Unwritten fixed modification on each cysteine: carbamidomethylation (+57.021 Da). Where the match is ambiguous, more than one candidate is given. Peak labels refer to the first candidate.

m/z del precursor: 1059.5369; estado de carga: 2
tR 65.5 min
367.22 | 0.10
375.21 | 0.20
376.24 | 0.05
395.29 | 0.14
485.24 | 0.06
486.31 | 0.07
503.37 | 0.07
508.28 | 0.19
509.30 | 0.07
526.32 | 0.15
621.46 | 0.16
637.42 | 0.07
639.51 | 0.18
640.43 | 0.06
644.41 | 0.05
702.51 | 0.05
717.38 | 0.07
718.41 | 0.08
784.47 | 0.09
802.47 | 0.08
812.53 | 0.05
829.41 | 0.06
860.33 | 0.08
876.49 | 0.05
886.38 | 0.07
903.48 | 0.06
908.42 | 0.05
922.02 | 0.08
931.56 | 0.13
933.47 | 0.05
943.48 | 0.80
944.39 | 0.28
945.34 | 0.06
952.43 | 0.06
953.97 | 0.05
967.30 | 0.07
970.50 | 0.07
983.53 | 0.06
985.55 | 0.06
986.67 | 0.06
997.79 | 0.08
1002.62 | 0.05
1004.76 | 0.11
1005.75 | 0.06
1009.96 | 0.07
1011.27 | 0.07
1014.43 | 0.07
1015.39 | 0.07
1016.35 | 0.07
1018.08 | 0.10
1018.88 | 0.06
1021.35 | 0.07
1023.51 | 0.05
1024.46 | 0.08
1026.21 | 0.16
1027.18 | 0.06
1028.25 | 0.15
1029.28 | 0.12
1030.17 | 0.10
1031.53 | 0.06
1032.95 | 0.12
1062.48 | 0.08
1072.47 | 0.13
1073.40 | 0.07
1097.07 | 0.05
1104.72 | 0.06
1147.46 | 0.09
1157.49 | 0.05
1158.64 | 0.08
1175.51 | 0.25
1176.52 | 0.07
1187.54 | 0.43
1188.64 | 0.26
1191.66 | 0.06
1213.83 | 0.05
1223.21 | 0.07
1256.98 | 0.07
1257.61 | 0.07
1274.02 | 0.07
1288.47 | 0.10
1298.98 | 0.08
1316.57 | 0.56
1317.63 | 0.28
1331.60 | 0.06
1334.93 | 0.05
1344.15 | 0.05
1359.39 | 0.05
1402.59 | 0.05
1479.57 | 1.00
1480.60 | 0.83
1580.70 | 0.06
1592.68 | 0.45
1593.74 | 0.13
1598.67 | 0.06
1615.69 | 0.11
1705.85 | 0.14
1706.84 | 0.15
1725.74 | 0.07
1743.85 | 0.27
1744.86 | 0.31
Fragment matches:
y3: 375.21
y4: 503.37
y6: 717.38
y8: 943.48
y9: 1072.47
y10: 1187.54
y11: 1316.57
y12: 1479.57
y13: 1592.68
y14: 1705.85
b5: 526.32
b6: 639.51
b7: 802.47
b8: 931.56
b10: 1175.51
b14: 1615.69
b15: 1743.85
y4-H2O: 485.24
y4-NH3: 486.31
y7-NH3: 829.41
b4-H2O: 395.29
b5-H2O: 508.28
b6-H2O: 621.46
b7-H2O: 784.47
b10-H2O: 1157.49
b15-H2O: 1725.74
a8: 903.48
y3 M+1: 376.24
b6 M+1: 640.43
y8 M+1: 944.39
y9 M+1: 1073.40
b10 M+1: 1176.52
y10 M+1: 1188.64
y11 M+1: 1317.63
y12 M+1: 1480.60
y13 M+1: 1593.74
y14 M+1: 1706.84
b15 M+1: 1744.86
ID: ELGILIYEDEPETLQPMK, probability 99%
Mods: none
Molecular formula: C95H152N20O32S
Precursor mass error: -0.5 ppm
Intensity explained: 66%
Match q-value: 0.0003
Neutral mass: 2117.059 Da
Residues the ladder does not order: E1-I4, P11-E12, T13-L14, P16-K18

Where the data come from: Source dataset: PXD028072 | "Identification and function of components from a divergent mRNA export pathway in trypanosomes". The sample was prepared from Trypanosoma cruzi Dm28c. Conditions of this sample: strain: Dm28c; treatment: pull-down bait TcSub2. Proteins were proteolysed with trypsin. MS instrument: LTQ Orbitrap XL ETD. Low-resolution MS/MS; allow 0.5 m/z on fragment masses.